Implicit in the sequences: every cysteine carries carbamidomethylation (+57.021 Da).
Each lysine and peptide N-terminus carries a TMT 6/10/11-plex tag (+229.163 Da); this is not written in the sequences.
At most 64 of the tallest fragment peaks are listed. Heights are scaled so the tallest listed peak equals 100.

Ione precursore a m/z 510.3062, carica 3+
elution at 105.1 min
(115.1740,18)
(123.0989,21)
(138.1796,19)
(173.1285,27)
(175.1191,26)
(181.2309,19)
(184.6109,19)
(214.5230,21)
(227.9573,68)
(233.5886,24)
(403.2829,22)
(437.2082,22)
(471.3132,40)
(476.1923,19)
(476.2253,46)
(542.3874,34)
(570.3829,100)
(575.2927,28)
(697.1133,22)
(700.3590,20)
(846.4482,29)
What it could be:
1. ALGVLASLVWDR 99%
Modified residues: only the fixed ones; Chemical formula: C68[13C]4H118N17[15N]O18; Calculated mass: 1527.8976 Da; Precursor mass error: -0.5 ppm; Matched intensity: 47%; Backbone bonds with an ion: 6 of 11; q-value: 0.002; Neutral mass: 1527.897 Da; Residues the ladder does not order: A1-G3, A6-L8, W10-D11
Fragment assignments:
- 175.1191: y_1
- 476.2253: y_3
- 575.2927: y_4
- 846.4482: y_7
- 471.3132: b_3
- 570.3829: b_4
- 542.3874: a_4

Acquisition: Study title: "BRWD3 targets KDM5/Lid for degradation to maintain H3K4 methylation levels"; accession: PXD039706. Source species: Drosophila melanogaster. Recorded for this sample: material: embryos; time: 18-24 h after egg laying; extract: anti-HA immunoprecipitation; mixed conditions: BRWD3-HA IP and Oregon-R control IP, 3 replicates each. The enzyme used for digestion was trypsin. Mass spectrometer Orbitrap Fusion, fragmentation HCD.